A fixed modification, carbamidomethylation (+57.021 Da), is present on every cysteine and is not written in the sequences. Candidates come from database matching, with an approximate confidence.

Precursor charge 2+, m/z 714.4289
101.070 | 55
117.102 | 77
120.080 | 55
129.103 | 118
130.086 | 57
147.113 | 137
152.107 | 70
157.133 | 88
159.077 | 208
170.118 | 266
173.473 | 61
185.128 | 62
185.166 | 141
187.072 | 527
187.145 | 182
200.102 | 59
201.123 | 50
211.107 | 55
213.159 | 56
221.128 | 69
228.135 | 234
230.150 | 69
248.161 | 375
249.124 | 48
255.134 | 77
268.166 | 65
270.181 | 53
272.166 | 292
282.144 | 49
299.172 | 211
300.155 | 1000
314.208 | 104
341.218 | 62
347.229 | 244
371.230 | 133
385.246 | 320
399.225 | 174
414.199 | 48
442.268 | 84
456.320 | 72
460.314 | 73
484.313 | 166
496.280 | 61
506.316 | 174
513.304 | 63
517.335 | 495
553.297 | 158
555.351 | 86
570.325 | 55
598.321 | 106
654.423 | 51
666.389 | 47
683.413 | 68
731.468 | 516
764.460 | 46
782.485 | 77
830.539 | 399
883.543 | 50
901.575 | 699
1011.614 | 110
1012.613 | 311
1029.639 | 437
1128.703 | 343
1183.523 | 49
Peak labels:
101.070,Q immonium
129.103,y1-H2O
130.086,y1-NH3
147.113,y1
157.133,int AI-CO
159.077,a2
185.128,int AI
185.166,int IV-CO
187.072,b2
200.102,int QA
201.123,int VT
213.159,int IV
228.135,int VQ
230.150,y2-H2O
248.161,y2
270.181,int GLV
282.144,b3-H2O
299.172,int VQA
300.155,b3
314.208,int VK(hib)
341.218,int IVQ
347.229,y3
371.230,a4
385.246,int AVK(hib)
399.225,b4
442.268,int AVK(hib)G
460.314,y4
484.313,int VK(hib)GL
506.316,y9-H2O^2
513.304,int QAVK(hib)
517.335,y5
570.325,a6
598.321,b6
731.468,y6
830.539,y7
901.575,y8
1011.614,y9-H2O
1012.613,y9-NH3
1029.639,y9
1128.703,y10
Call: DAIVQAVK(hib)GLVTK
Confidence: 0.90
Elemental formula: C64H114N16O20
Monoisotopic mass: 1426.8395 Da
Precursor error: +2.6 ppm
Explained intensity: 80%
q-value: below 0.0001
Protein: Transketolase (Tkt, P40142)
Stretches of unproven order: D1-A2

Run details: Sample species: Mus musculus. The protein sample was treated with trypsin for digestion. Spectra from Q Exactive Plus, fragmentation method HCD.